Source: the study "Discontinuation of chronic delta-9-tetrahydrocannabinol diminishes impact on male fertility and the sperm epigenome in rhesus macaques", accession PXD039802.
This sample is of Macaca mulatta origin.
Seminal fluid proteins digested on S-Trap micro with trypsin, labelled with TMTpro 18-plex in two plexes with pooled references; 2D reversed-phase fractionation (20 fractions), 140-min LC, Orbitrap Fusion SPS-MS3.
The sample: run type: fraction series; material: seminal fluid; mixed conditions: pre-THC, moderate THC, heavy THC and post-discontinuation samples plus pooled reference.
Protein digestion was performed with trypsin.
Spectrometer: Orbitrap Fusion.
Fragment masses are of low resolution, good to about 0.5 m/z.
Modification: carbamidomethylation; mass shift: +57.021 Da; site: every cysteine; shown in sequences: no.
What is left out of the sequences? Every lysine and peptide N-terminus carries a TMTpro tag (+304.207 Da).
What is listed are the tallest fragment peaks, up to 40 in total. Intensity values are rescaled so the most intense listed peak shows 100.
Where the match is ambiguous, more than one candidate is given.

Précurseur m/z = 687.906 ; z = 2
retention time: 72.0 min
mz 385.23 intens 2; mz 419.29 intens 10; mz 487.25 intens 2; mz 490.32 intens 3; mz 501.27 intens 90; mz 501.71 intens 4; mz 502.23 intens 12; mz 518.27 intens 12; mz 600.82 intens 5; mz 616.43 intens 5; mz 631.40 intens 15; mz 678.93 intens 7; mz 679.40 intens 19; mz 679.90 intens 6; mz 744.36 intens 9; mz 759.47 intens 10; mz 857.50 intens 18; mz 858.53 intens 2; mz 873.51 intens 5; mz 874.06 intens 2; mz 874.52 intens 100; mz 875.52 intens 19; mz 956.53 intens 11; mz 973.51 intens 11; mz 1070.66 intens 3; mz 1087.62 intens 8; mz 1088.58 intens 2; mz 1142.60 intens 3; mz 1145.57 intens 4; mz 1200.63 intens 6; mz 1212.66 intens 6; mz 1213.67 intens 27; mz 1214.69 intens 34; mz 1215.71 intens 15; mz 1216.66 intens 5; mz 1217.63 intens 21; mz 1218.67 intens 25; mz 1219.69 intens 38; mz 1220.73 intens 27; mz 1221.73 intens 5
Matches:
- NVLQDVNLR - near certain
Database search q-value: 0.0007
Marked peaks:
- y(4), 501.27
- y(5), 616.43
- y(6), 744.36
- y(7), 857.50
- y(8), 956.53
- b(1), 419.29
- b(2), 518.27
- b(3), 631.40
- b(4), 759.47
- b(5), 874.52
- b(6), 973.51
- b(7), 1087.62
- b(8), 1200.63
- y(3)-NH3, 385.23
- b(7)-NH3, 1070.66
- a(2), 490.32
- precursor-H2O++, 678.93
- y(7) isotope, 858.53
- b(5) isotope, 875.52
- b(7) isotope, 1088.58